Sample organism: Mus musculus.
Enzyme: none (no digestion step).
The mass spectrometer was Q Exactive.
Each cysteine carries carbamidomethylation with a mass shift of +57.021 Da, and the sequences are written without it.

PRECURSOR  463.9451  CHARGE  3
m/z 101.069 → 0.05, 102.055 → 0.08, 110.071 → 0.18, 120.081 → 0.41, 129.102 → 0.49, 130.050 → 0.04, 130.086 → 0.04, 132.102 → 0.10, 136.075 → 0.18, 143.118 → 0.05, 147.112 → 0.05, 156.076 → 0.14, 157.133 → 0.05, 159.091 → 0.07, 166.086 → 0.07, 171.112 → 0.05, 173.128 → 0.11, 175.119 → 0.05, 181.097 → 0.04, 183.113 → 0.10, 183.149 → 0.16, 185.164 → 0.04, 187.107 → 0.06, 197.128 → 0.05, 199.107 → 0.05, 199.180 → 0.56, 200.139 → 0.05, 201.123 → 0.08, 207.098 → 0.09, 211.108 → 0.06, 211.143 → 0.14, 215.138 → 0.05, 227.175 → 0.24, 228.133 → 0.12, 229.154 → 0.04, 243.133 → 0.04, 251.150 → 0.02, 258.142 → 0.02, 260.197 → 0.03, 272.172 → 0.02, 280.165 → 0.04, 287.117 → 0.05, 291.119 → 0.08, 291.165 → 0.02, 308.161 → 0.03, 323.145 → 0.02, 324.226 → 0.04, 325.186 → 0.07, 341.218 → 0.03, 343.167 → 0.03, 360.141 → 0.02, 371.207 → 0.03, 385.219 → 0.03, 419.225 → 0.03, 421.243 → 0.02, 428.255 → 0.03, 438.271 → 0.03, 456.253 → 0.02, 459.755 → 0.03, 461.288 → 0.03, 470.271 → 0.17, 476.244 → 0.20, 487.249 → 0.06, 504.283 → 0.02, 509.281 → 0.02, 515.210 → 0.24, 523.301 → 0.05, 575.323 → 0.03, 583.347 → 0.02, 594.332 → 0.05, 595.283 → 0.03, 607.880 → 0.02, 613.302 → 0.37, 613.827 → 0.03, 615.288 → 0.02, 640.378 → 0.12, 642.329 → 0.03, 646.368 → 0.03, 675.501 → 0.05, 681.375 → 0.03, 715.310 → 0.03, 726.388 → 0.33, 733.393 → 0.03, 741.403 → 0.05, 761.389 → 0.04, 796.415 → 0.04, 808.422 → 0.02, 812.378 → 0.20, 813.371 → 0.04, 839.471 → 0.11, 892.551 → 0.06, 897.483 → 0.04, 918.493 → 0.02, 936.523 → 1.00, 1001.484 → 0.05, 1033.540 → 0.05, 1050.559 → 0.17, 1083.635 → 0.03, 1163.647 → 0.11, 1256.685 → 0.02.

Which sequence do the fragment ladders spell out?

Precursor m/z 463.9451 at 3+ works out to 1388.813 Da neutral mass.

Beginning at water plus a proton (19.018), read the y ions from the C-terminus:
y1 147.112: +128.094 = K
y3 291.165: +144.053 = a gap, perhaps G + S
y? 419.225: +128.060 = a gap, perhaps Q, or A + G
y? 476.244: +57.019 = G
y? 613.302: +137.058 = H
y? 726.388: +113.086 = L/I
y? 839.471: +113.083 = L/I
y? 936.523: +97.052 = P
y? 1050.559: +114.036 = N
y? 1163.647: +113.088 = L/I
Interval from the last y ion to the full peptide (MH+): 226.17 = a mass that would fit L/I + L/I

That gives <gap 226.17>LNPLLHG<gap 128.060><gap 144.053>K; these steps do not settle the rest. Each L may be isoleucine.

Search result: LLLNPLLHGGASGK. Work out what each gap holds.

- LL: calculated 226.168, observed 226.17
- GA: calculated 128.059, observed 128.060
- SG: calculated 144.053, observed 144.053
The whole peptide comes to 1388.814 Da, against 1388.813 measured.

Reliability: very high
Assignments:
ion	m/z
H immonium	110.071
y1-H2O	129.102
y1-NH3	130.086
y1	147.112
y2-NH3	187.107
a2	199.180
b2	227.175
y3	291.165
HGGA internal	323.145
PLL internal	324.226
LNP internal	325.186
LLN internal	341.218
y5	419.225
LLNP internal	438.271
PLLH internal	461.288
y6	476.244
y7	613.302
y8	726.388
y9	839.471
y10	936.523
y11-NH3	1033.540
y11	1050.559
y12	1163.647